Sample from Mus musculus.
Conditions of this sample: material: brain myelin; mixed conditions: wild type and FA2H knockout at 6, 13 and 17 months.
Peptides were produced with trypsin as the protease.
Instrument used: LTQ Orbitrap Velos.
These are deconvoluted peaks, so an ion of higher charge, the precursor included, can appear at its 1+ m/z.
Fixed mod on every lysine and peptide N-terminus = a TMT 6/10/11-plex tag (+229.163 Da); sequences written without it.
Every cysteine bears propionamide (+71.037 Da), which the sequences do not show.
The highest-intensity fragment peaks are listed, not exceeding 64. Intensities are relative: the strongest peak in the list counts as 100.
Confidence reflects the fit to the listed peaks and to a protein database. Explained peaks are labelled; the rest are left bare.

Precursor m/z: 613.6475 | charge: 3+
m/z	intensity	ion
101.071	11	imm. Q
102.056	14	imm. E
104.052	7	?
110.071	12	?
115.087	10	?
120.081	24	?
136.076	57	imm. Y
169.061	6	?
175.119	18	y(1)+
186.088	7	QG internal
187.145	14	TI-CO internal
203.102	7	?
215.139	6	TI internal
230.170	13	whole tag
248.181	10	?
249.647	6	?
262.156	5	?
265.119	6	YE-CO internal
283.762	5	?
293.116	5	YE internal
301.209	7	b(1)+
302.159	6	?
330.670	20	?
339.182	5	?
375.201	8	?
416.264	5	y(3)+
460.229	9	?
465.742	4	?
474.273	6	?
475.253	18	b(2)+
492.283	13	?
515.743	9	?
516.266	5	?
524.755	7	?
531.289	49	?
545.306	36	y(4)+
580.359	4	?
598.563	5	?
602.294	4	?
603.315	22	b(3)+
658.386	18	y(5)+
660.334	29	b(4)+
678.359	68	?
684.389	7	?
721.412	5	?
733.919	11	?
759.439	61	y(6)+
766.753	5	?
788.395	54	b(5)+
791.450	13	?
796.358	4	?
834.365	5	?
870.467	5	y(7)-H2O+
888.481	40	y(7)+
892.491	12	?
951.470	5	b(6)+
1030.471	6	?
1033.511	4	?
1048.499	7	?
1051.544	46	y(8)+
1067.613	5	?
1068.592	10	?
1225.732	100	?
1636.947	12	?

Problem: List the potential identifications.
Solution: ACQGQYETIEQLR
Match confidence: 0.99

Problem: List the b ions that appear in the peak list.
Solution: b1, b2, b3, b4, b5 and b6.

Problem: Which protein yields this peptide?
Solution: TBC1 domain family member 10A (Tbc1d10a, P58802), residues 323 to 335.

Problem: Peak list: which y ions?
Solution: y1, y3, y4, y5, y6, y7 and y8.

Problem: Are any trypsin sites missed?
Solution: None were missed.